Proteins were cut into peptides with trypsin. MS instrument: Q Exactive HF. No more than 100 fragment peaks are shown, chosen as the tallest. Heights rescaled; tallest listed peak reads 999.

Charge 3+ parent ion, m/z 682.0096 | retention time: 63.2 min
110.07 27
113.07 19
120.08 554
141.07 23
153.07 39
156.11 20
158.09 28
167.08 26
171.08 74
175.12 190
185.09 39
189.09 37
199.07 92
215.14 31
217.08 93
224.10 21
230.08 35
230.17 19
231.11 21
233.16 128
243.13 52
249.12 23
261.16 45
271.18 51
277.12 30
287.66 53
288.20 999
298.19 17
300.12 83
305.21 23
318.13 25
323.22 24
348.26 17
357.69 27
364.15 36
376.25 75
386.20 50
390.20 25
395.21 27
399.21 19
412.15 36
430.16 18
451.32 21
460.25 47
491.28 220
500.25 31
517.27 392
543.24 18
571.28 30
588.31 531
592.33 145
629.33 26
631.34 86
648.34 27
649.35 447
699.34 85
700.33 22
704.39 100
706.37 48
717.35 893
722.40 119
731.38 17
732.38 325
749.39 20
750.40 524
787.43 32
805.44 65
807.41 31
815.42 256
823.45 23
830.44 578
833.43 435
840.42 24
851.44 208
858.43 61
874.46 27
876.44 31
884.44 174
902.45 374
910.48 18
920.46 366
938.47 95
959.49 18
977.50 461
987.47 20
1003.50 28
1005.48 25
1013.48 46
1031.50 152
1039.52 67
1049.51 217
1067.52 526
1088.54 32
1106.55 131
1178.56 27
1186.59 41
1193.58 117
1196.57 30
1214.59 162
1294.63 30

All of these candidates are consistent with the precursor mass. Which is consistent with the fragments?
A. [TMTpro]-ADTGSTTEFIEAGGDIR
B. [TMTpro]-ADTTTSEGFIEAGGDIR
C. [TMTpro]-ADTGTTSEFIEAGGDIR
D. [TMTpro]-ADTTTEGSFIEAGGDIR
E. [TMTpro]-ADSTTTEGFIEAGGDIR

C, peptide [TMTpro]-ADTGTTSEFIEAGGDIR. The counts of b and y ions that match are 16 for A, 13 for B, 20 for C, 13 for D and 12 for E.

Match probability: 99%
Ions assigned:
m/z 175.12: y1
m/z 288.20: y2
m/z 460.25: y4
m/z 517.27: y5
m/z 588.31: y6
m/z 717.35: y7
m/z 830.44: y8
m/z 977.50: y9
m/z 1106.55: y10
m/z 1193.58: y11
m/z 1294.63: y12
m/z 376.25: b1
m/z 491.28: b2
m/z 592.33: b3
m/z 649.35: b4
m/z 750.40: b5
m/z 851.44: b6
m/z 938.47: b7
m/z 1067.52: b8
m/z 1214.59: b9
m/z 158.09: y1-NH3
m/z 271.18: y2-NH3
m/z 386.20: y3-NH3
m/z 500.25: y5-NH3
m/z 571.28: y6-NH3
m/z 699.34: y7-H2O
m/z 700.33: y7-NH3
m/z 959.49: y9-H2O
m/z 1088.54: y10-H2O
m/z 631.34: b4-H2O
m/z 732.38: b5-H2O
m/z 833.43: b6-H2O
m/z 920.46: b7-H2O
m/z 1049.51: b8-H2O
m/z 1196.57: b9-H2O
m/z 348.26: a1
m/z 722.40: a5
m/z 823.45: a6
m/z 910.48: a7
m/z 1039.52: a8
m/z 1186.59: a9
m/z 171.08: int TS-H2O
m/z 189.09: int TS
m/z 199.07: int DT-H2O
m/z 215.14: int IE-CO
m/z 217.08: int DT
m/z 230.08: int GGD
m/z 233.16: int FI-CO
m/z 243.13: int IE
m/z 249.12: int EF-CO
m/z 261.16: int FI
m/z 277.12: int EF
m/z 318.13: int TSE
m/z 364.15: int SEF
m/z 390.20: int EFI
m/z 120.08: Imm-F
m/z 305.21: whole tag